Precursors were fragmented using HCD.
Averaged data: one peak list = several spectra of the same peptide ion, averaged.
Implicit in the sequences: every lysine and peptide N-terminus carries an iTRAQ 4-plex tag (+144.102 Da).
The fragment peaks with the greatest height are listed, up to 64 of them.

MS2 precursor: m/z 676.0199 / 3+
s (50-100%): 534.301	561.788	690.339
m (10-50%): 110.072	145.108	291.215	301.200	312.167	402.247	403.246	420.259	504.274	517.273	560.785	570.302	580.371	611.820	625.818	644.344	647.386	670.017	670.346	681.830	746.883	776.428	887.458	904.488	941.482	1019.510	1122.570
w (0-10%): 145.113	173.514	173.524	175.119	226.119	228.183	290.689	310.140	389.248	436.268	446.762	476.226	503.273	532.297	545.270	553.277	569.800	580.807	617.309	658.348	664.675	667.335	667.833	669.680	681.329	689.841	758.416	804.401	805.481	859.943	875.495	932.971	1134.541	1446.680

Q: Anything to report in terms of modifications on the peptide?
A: No, there is none to report.

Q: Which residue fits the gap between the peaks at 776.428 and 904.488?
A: gap=128.060; residue=glutamine (Q); residue mass=128.059

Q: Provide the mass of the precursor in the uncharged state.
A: (m/z − 1.00728) × 3 = 2025.038 Da.

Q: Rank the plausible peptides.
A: YKPQSDDQEINEK [99%]

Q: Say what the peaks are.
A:
145.11 cleaved tag
226.12 internal PQ
290.69 b2 2+
291.22 y1
402.25 y2-H2O
403.25 b4 2+
420.26 y2
446.76 b5 2+
504.27 b6 2+
517.27 y3-NH3
534.30 y3
553.28 b7-NH3 2+
561.79 b7 2+
580.37 b2
617.31 b8-NH3 2+
625.82 b8 2+
647.39 y4
670.02 prec-H2O 3+
670.35 prec-NH3 3+
681.33 b9-H2O 2+
681.83 b9-NH3 2+
690.34 b9 2+
746.88 b10 2+
758.42 y5-H2O
776.43 y5
805.48 b4
859.94 y12 2+
875.50 b5-NH3
887.46 y6-NH3
904.49 y6
1019.51 y7
1122.57 b7
1134.54 y8
1446.68 y11

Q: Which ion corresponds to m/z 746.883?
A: m/z 746.883 is labelled b10 2+, which refers to the first 10 residues (YKPQSDDQEI), charge 2+.

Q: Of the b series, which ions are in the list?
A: b2, b4, b5, b6, b7, b8, b9 and b10.

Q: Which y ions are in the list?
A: y1, y2, y3, y4, y5, y6, y7, y8, y11 and y12.